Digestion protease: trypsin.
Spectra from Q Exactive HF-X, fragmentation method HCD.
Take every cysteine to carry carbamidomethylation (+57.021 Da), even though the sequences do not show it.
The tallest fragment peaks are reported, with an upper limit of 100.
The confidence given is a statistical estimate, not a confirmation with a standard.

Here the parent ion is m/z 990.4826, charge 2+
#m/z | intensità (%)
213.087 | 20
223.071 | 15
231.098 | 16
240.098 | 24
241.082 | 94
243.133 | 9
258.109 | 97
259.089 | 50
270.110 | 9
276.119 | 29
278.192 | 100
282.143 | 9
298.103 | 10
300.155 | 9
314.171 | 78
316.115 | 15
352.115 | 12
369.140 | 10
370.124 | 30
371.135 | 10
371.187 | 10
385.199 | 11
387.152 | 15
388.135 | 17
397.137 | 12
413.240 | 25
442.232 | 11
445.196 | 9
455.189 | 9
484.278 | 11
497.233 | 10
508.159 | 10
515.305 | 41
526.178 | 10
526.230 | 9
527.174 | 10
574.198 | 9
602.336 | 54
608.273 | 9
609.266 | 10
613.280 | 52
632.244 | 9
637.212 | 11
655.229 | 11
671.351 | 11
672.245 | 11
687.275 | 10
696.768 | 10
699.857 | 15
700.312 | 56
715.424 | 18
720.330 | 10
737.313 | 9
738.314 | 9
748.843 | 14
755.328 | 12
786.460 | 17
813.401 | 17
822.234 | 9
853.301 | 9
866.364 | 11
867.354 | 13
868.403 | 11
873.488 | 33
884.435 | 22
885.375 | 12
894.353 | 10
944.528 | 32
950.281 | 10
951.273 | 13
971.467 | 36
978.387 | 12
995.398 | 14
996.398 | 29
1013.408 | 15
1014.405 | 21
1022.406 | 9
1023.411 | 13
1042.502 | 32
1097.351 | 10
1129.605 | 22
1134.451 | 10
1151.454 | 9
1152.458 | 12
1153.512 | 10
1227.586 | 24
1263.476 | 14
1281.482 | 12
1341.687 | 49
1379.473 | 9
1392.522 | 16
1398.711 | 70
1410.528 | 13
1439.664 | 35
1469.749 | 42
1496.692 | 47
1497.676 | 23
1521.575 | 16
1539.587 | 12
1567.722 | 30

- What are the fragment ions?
  278.192,y2 +PR[Label:13C(6)]
613.280,y5 +PAS[Phospho]
700.312,y6 +S
813.401,y7 +I
884.435,y8 +A
971.467,y9 +S
1042.502,y10 +A
1227.586,y12 +GQ
1439.664,y14 +PD
720.330,y14^2+
1496.692,y15 +G
748.843,y15^2+
1567.722,y16 +A
314.171,b3 +ALE
413.240,b4 +V
484.278,b5 +A
515.305,y5-H3PO4
602.336,y6-H3PO4
715.424,y7-H3PO4
786.460,y8-H3PO4
873.488,y9-H3PO4
944.528,y10-H3PO4
1129.605,y12-H3PO4
1341.687,y14-H3PO4
671.351,y14-H3PO4^2+
1398.711,y15-H3PO4
699.857,y15-H3PO4^2+
1469.749,y16-H3PO4
213.087,internal-PD
243.133,internal-LE
270.110,internal-GPD
282.143,internal-EVA-H2O
300.155,internal-EVA

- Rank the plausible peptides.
  ALEVAGPDGQASAISPAS[Phospho]PR[Label:13C(6)] (secure, 99%)

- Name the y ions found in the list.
  y2, y5, y6, y7, y8, y9, y10, y12, y14, y15 and y16.